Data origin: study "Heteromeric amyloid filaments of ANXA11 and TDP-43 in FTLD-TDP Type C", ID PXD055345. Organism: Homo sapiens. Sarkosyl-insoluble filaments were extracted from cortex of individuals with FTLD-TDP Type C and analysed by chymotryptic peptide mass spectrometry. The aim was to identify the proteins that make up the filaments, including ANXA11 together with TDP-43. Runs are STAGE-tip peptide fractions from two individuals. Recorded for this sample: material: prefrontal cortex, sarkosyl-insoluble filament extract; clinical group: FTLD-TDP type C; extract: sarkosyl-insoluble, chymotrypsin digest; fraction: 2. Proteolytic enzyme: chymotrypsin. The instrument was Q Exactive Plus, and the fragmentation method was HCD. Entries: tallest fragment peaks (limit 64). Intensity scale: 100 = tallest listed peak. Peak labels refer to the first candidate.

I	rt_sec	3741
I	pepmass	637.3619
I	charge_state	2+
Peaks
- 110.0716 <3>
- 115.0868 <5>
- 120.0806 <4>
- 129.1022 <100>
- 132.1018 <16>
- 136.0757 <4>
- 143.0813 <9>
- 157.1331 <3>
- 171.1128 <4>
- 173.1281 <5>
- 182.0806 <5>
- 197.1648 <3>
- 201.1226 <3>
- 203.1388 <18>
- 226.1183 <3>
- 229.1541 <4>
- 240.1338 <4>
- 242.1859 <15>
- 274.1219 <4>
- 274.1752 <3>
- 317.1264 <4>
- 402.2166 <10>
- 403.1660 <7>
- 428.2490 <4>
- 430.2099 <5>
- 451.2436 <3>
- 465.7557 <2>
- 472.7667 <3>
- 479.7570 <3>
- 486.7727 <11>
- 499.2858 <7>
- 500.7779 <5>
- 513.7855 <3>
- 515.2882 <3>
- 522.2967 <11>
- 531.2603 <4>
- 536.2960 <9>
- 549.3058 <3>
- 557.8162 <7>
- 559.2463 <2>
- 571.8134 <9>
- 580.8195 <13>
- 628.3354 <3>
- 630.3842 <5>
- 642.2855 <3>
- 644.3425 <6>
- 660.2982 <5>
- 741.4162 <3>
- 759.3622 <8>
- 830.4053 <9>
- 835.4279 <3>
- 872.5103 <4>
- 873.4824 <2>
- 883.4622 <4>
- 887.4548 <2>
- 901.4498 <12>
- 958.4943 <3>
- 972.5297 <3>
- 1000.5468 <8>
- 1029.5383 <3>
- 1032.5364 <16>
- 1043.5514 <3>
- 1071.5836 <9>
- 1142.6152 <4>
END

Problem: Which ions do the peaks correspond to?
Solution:
  132.1018 y1 +L
  203.1388 y2 +A
  274.1752 y3 +A
  630.3842 y6 +KEV
  872.5103 y8 +LE
  1032.5364 y9 +C[Carbamidomethyl]
  580.8195 y10++ +K
  242.1859 b2 +IK
  402.2166 b3 +C[Carbamidomethyl]
  644.3425 b5 +LE
  451.2436 b7++ +KE
  1000.5468 b8 +V
  500.7779 b8++
  1071.5836 b9 +A
  536.2960 b9++
  1142.6152 b10 +A
  571.8134 b10++
  741.4162 y7-H2O
  883.4622 b7-H2O
  403.1660 int(C[Carbamidomethyl]LE)
  428.2490 int(KEVA)
  531.2603 int(KC[Carbamidomethyl]LE)

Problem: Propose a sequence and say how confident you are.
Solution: IKC[Carbamidomethyl]LEKEVAAL
Est. probability: 99%
Alternatives: none